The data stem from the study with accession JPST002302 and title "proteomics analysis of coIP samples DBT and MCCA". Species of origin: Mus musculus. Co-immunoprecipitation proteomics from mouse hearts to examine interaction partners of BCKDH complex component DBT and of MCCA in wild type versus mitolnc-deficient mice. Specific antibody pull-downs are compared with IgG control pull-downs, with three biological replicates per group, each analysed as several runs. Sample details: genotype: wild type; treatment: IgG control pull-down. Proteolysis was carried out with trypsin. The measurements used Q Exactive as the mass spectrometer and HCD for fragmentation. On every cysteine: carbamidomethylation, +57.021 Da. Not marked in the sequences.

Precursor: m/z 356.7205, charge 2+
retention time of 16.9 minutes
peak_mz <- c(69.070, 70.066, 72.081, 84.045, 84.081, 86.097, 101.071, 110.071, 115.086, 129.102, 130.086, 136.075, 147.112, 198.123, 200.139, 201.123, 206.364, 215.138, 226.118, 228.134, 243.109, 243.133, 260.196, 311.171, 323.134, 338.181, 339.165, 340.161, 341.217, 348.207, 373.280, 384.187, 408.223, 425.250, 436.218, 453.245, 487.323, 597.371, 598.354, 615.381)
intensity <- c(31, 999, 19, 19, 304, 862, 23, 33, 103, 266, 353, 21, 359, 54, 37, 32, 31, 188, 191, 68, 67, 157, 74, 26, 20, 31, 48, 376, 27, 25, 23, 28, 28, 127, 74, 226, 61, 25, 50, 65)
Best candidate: AGPNLLK
Chance of being right: 0.70
Other possibilities: GGQPLLK (confidence 0.10); something unlisted (confidence 0.20)
The evidence is split between these peptides.
Matched peaks, assuming the first: y1 = 147.11, y2 = 260.20, y3 = 373.28, y4 = 487.32, b3 = 226.12, b4 = 340.16, b5 = 453.25, y1-H2O = 129.10, y1-NH3 = 130.09, b4-NH3 = 323.13, b5-NH3 = 436.22, a2 = 101.07, a3 = 198.12, a5 = 425.25, precursor-NH3++ = 348.21, NL-CO internal = 200.14, NL internal = 228.13, NLL internal = 341.22, P immonium = 70.07, K-NH3 immonium = 84.08, L/I immonium = 86.10